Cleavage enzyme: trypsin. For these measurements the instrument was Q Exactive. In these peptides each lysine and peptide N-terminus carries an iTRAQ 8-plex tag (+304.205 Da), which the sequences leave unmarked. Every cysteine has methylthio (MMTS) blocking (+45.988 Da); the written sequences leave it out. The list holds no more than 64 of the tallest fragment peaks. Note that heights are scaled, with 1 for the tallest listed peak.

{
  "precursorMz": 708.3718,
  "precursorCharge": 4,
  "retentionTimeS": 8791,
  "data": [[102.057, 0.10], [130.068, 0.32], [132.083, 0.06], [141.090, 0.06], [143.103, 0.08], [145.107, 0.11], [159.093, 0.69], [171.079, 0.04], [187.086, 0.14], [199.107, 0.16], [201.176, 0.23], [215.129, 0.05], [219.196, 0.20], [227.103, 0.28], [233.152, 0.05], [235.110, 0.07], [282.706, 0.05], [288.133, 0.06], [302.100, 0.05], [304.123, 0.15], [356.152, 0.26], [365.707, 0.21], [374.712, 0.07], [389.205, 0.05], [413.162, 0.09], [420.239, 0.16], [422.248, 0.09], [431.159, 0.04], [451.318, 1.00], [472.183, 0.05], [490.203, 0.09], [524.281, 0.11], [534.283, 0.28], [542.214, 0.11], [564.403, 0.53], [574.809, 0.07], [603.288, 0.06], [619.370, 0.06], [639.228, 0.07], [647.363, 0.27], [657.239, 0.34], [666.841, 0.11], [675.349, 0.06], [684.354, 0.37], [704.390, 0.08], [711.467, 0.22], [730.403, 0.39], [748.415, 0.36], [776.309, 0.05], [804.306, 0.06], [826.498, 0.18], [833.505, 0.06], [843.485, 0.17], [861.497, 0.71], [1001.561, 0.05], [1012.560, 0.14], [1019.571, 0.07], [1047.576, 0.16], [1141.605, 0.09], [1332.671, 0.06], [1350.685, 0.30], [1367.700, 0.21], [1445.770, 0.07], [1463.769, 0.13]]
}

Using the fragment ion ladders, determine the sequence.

The precursor at m/z 708.3718 with charge 4+ has a neutral mass of 2829.458 Da.

The y ions, taken from the C-terminus, build up from water plus a proton (19.018):
y1 451.318: +432.300 = K(+304.21)
y2 564.403: +113.085 = L/I
y3 711.467: +147.064 = F
y4 826.498: +115.031 = D
y? 1012.560: +186.062 = tentatively W, or A + D, or E + G, order unknown
y? 1141.605: +129.045 = E
y? 1367.700: +226.095 = tentatively E + P, order unknown
The last y ion falls 1462.77 short of MH+, which corresponds to a stretch of undetermined residues

From the N-terminus, the b series, with one proton (1.007) as its origin:
b1 420.239: +419.232 = D with the terminal +304.21
b2 534.283: +114.044 = N
b3 647.363: +113.080 = L/I
b4 748.415: +101.052 = T
b5 861.497: +113.082 = L/I
b6 1047.576: +186.079 = W
b? 1350.685: +303.109 = a stretch of undetermined residues
b? 1463.769: +113.084 = L/I

Reading, N- to C-terminus: DNLTLW<303.109>L<226.095>E<186.062>DFLK (unresolved stretches are given as masses). L is written for L/I.

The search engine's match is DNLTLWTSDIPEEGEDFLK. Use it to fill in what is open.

303.109 = TSD (calculated 303.107)
226.095 = PE (calculated 226.095)
186.062 = GE (calculated 186.064)
The whole peptide comes to 2829.453 Da, against 2829.458 measured.

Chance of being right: 99%
Fragment matches: 159.09 -> imm. W, 199.11 -> internal-PE-CO, 227.10 -> internal-PE, 282.71 -> y2(2+), 288.13 -> internal-WT, 302.10 -> internal-GED, 420.24 -> b1, 451.32 -> y1, 534.28 -> b2, 564.40 -> y2, 619.37 -> a3, 647.36 -> b3, 657.24 -> internal-PEEGED, 675.35 -> y9-H2O(2+), 684.35 -> y9(2+), 711.47 -> y3, 730.40 -> b4-H2O, 748.42 -> b4, 826.50 -> y4, 833.51 -> a5, 843.49 -> b5-H2O, 861.50 -> b5, 1012.56 -> y6, 1047.58 -> b6, 1141.61 -> y7, 1332.67 -> b9-H2O, 1350.69 -> b9, 1367.70 -> y9, 1445.77 -> b10-H2O, 1463.77 -> b10